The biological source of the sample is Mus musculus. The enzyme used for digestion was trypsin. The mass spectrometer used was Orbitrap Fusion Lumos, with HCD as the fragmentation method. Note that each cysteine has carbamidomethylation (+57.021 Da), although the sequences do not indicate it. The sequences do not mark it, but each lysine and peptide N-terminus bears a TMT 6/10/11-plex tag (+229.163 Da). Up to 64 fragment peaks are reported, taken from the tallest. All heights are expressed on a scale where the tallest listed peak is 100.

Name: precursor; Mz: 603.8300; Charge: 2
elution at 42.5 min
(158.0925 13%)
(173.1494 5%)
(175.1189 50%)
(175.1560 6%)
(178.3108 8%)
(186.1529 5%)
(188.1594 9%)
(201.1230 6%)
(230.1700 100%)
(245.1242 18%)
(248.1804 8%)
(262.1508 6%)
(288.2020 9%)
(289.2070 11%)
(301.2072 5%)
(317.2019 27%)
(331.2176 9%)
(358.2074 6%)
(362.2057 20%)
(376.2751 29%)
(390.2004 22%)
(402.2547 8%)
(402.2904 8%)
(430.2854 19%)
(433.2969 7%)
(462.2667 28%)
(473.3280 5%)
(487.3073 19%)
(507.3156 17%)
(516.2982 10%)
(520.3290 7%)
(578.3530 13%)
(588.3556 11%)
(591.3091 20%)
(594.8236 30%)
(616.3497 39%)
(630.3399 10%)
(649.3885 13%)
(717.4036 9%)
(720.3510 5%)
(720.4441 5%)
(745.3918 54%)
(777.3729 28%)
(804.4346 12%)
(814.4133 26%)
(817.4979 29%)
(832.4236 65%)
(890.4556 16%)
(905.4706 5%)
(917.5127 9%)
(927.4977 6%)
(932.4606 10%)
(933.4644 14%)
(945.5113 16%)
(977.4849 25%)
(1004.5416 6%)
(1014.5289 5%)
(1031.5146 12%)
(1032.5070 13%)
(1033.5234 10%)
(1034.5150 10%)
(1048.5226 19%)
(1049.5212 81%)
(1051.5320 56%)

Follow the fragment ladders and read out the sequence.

Given a precursor m/z of 603.8300 and a charge of 2+, the neutral mass equals 1205.645 Da.

Start at 19.018 (water plus a proton) and follow the y series from the C-terminus:
y1 175.1189: +156.1011 = R
y2 262.1508: +87.0319 = S
y4 462.2667: +200.1159 = perhaps L/I + S, or T + V (order unknown)
y5 591.3091: +129.0424 = E
y6 720.3510: +129.0419 = E
y7 777.3729: +57.0219 = G
y8 890.4556: +113.0827 = L/I
Difference between MH+ and the last y ion: 316.20 = S with the terminal +229.16

Stepping through the b ions from the N-terminus, beginning from a proton (1.007):
b1 317.2019: +316.1946 = S with the terminal +229.16
b2 430.2854: +113.0835 = L/I
b3 487.3073: +57.0219 = G
b4 616.3497: +129.0424 = E
b5 745.3918: +129.0421 = E
b6 832.4236: +87.0318 = S
b7 945.5113: +113.0877 = L/I
Interval from the last b ion to the full peptide (MH+ less H2O): 243.13 = perhaps R + S (order unknown)

SLGEESLSR, calculated mass 1205.645 Da, is the peptide that was matched. Note that the steps do not separate L from I.

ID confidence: very strong
Fragment matches:
158.0925	y1-NH3+
175.1189	y1+
201.1230	internal SL
230.1700	whole tag
245.1242	y2-NH3+
262.1508	y2+
289.2070	a1+
317.2019	b1+
358.2074	y3-NH3+
402.2904	a2+
430.2854	b2+
462.2667	y4+
487.3073	b3+
588.3556	a4+
591.3091	y5+
594.8236	precursor-H2O++
616.3497	b4+
720.3510	y6+
745.3918	b5+
777.3729	y7+
804.4346	a6+
814.4133	b6-H2O+
832.4236	b6+
890.4556	y8+
917.5127	a7+
927.4977	b7-H2O+
945.5113	b7+
1014.5289	b8-H2O+